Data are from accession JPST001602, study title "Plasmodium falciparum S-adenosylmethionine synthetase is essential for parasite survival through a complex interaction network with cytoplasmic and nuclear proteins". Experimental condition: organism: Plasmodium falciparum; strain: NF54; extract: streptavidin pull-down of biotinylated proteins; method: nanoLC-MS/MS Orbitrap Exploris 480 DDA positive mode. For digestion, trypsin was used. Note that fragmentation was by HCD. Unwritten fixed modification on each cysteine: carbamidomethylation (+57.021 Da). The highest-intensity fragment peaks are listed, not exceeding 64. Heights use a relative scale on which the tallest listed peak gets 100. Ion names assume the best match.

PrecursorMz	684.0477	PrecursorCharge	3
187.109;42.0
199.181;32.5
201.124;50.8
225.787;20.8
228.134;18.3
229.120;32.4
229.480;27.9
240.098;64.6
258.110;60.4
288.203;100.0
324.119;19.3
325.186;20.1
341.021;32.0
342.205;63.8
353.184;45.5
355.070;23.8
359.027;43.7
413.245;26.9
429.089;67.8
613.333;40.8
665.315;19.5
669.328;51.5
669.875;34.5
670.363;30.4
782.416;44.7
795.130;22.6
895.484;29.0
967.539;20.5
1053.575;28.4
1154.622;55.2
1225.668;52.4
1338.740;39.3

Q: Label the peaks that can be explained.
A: 288.203: y2 +IR | 669.328: y5 +HED | 782.416: y6 +I | 1053.575: y9 +SAL | 1154.622: y10 +T | 1225.668: y11 +A | 613.333: y11++ | 1338.740: y12 +L | 669.875: y12++ | 258.110: b2 +EQ | 240.098: b2-H2O | 353.184: b3-H2O | 201.124: int ID-CO | 229.120: int ID | 342.205: int LID

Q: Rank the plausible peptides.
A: EQLIDILATSALIHEDIR
ID confidence: 0.99

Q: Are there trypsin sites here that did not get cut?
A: Zero missed sites.